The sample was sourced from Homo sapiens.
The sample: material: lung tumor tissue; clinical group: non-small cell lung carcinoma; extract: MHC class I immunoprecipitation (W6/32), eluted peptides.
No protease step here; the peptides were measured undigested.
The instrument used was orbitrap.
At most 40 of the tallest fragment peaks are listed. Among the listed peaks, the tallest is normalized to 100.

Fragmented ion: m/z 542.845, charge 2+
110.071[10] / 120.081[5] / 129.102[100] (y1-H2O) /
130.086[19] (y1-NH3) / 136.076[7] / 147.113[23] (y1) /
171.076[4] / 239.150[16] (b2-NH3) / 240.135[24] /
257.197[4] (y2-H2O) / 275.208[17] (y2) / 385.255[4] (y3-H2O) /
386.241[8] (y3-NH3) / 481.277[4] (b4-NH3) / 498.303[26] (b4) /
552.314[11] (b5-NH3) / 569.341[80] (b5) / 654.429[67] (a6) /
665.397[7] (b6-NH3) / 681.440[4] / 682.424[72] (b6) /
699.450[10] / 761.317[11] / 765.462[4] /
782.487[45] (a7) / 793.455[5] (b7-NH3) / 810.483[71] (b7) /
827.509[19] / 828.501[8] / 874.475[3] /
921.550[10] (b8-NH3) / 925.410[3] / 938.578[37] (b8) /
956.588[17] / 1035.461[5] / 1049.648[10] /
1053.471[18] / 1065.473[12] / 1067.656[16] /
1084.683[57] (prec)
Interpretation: RVLEAIQKK
Match probability: 0.99
Mods: none; Chemical formula: C48H89N15O13; Monoisotopic mass: 1083.6764 Da; Explained intensity: 78%; Cleavages seen: 5 of 8; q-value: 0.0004; Species: Homo sapiens; Measured neutral mass: 1083.675 Da